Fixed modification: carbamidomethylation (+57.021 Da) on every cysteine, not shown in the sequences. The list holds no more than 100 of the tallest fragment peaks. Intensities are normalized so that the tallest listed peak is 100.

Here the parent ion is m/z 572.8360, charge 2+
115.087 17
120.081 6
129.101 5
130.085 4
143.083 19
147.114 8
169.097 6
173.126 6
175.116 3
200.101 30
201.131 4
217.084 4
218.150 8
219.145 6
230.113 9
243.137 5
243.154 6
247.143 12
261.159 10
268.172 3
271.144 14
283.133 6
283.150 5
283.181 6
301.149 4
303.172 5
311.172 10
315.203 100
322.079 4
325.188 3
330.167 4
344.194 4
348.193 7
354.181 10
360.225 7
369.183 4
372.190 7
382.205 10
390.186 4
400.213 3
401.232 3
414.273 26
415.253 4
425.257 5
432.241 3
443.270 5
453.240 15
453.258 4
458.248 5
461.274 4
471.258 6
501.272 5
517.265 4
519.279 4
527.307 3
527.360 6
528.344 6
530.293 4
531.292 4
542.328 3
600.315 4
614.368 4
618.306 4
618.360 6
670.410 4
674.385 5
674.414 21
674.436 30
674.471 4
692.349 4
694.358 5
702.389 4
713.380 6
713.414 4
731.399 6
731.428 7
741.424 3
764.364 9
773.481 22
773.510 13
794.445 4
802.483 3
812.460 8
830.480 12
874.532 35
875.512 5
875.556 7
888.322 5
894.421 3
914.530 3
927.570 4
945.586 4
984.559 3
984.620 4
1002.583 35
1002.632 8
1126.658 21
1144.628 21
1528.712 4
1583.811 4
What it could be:
* AAGATVFLVPAK, probability 99%
Modifications: none; Formula: C54H89N13O14; Error: -6.8 ppm; Explained intensity: 59%; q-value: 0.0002; Measured neutral mass: 1143.657 Da
Assignments:
- 147.114: y1 +K
- 218.150: y2 +A
- 315.203: y3 +P
- 414.273: y4 +V
- 527.360: y5 +L
- 674.414: y6 +F
- 773.481: y7 +V
- 874.532: y8 +T
- 945.586: y9 +A
- 1002.583: y10 +G
- 143.083: b2 +AA
- 200.101: b3 +G
- 271.144: b4 +A
- 372.190: b5 +T
- 471.258: b6 +V
- 618.306: b7 +F
- 731.399: b8 +L
- 830.480: b9 +V
- 129.101: y1-18
- 130.085: y1-17
- 201.131: y2-17
- 927.570: y9-18
- 984.559: y10-18
- 354.181: b5-18
- 453.240: b6-18
- 600.315: b7-18
- 713.414: b8-18
- 812.460: b9-18
- 115.087: a2
- 344.194: a5
- 802.483: a9
- 169.097: int(PA)
- 230.113: int(GAT)
- 247.143: int(VF)
- 261.159: int(FL)
- 301.149: int(AGAT)
- 348.193: int(TVF)
- 360.225: int(VFL)
- 461.274: int(TVFL)
- 120.081: immonium F

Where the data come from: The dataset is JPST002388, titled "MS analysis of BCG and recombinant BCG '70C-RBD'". Proteins were subjected to digestion with trypsin. The peptides were measured on TripleTOF 5600.